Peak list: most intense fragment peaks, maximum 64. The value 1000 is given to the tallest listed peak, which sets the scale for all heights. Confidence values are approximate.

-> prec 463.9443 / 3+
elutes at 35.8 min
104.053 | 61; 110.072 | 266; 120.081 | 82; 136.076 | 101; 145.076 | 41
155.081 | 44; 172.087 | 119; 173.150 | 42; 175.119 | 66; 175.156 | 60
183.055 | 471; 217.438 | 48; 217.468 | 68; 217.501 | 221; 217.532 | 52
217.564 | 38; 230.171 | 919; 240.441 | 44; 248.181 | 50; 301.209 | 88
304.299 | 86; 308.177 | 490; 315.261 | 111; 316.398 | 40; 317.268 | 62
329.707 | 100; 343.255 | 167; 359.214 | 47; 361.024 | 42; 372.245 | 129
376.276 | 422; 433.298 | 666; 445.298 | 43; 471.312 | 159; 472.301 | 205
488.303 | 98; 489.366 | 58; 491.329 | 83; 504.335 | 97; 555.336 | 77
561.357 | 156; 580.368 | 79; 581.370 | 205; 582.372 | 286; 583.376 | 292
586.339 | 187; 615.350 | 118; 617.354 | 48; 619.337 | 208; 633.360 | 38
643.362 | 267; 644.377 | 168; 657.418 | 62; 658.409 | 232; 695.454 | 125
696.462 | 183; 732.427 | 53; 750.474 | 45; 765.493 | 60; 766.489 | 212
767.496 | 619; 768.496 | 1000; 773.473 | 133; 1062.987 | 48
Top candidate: [TMT6plex]-ELM[Oxidation]IPGGAK[TMT6plex]
Match confidence: very likely
Other contenders: none
PTMs: a TMT 6/10/11-plex tag on the N-terminus, oxidation on M3 and a TMT 6/10/11-plex tag on K9; Theoretical neutral mass: 1388.8103 Da; Intensity explained: 24%; Bonds covered: 7 of 8; Source protein: Dihydropyrimidinase-related protein 5 (Dpysl5, Q9JHU0); Position in protein: 41-49; Species: Rattus norvegicus; Residues the ladder does not order: G7-A8
Matched peaks:
* 104.053 = imm. M
* 230.171 = tag ion
* 329.707 = y5++
* 359.214 = b1
* 376.276 = y1
* 472.301 = b2
* 504.335 = y3
* 555.336 = b3-CH4SO
* 561.357 = y4
* 619.337 = b3
* 658.409 = y5
* 732.427 = b4

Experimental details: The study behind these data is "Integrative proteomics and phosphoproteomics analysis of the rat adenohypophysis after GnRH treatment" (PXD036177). In terms of species, the sample is from Rattus norvegicus. Sample details: material: adenohypophysis; multiplexed conditions: negative control and GnRH (gonadorelin) treated. Proteins were digested with trypsin. Spectra were recorded on Q Exactive HF using HCD fragmentation.